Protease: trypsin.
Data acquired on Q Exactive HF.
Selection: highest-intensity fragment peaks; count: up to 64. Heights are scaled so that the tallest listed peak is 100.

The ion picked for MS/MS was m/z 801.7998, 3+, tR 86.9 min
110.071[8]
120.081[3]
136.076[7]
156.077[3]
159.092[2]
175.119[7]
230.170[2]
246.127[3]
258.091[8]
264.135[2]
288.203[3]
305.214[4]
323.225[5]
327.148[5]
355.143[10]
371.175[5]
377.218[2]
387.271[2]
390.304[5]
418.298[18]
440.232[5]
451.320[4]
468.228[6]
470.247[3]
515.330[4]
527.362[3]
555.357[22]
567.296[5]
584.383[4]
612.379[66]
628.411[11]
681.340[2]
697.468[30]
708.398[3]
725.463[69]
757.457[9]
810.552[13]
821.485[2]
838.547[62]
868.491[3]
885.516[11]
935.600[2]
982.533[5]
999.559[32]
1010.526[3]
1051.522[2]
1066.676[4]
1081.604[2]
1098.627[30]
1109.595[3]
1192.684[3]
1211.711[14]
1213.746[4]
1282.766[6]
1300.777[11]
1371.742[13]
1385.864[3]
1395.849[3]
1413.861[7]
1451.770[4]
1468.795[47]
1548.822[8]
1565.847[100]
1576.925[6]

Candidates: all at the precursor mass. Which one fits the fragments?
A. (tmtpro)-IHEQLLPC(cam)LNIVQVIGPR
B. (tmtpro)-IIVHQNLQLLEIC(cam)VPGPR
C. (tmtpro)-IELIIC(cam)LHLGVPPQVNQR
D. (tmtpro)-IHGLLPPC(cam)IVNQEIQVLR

Best fit: D
Counting the matched b and y ions gives 3 for A, 2 for B, 2 for C and 20 for D.

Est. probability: 99%
Assignments: Imm-H = 110.071, y1 = 175.119, PC(cam) internal = 258.091, y2 = 288.203, intact tag = 305.214, PPC(cam) internal = 355.143, PC(cam)I internal = 371.175, y3 = 387.271, a1 = 390.304, b1 = 418.298, LPPC(cam) internal = 468.228, PC(cam)IV internal = 470.247, y4 = 515.330, a2 = 527.362, b2 = 555.357, PPC(cam)IV internal = 567.296, a3 = 584.383, b3 = 612.379, y5 = 628.411, PPC(cam)IVN internal = 681.340, a4 = 697.468, b4 = 725.463, y6 = 757.457, a5 = 810.552, b5 = 838.547, y7-NH3 = 868.491, y7 = 885.516, b6 = 935.600, y8-NH3 = 982.533, y8 = 999.559, y9-NH3 = 1081.604, y9 = 1098.627, b8 = 1192.684, y10 = 1211.711, y11 = 1371.742, y12-NH3 = 1451.770, y12 = 1468.795, y13-NH3 = 1548.822, y13 = 1565.847